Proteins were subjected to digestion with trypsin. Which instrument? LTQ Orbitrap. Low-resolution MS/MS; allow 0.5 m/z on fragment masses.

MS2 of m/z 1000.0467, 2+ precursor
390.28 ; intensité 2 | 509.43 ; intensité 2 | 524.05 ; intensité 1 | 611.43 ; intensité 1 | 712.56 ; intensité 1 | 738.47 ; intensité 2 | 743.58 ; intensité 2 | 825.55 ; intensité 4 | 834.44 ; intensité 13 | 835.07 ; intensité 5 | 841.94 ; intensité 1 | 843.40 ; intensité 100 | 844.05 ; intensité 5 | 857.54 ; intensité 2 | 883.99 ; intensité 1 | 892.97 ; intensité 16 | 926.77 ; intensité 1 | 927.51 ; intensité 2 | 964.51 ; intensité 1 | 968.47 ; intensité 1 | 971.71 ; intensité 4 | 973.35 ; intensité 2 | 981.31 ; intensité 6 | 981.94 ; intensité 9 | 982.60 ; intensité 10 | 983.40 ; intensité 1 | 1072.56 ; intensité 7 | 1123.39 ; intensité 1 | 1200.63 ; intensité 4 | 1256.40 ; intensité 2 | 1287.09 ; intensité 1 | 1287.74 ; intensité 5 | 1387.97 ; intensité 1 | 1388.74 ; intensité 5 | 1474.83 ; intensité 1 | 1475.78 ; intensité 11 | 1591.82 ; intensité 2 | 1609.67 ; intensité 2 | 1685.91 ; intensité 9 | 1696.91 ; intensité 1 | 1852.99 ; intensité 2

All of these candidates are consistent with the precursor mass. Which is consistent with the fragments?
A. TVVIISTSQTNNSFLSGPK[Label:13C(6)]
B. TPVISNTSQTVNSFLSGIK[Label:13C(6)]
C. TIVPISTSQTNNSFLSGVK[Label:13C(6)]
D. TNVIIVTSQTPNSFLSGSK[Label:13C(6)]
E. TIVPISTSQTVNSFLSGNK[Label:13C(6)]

Option C: TIVPISTSQTNNSFLSGVK[Label:13C(6)]. The number of matched b and y ions is 0 for A, 2 for B, 18 for C, 2 for D and 14 for E.

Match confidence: secure, 99%
Interpreted peaks: 509.43 [y5] | 611.43 [b6] | 834.44 [y16-H2O^2] | 843.40 [y16^2] | 857.54 [y8] | 892.97 [y17^2] | 927.51 [b9] | 971.71 [y9] | 1072.56 [y10] | 1200.63 [y11] | 1287.74 [y12] | 1388.74 [y13] | 1475.78 [y14] | 1685.91 [y16]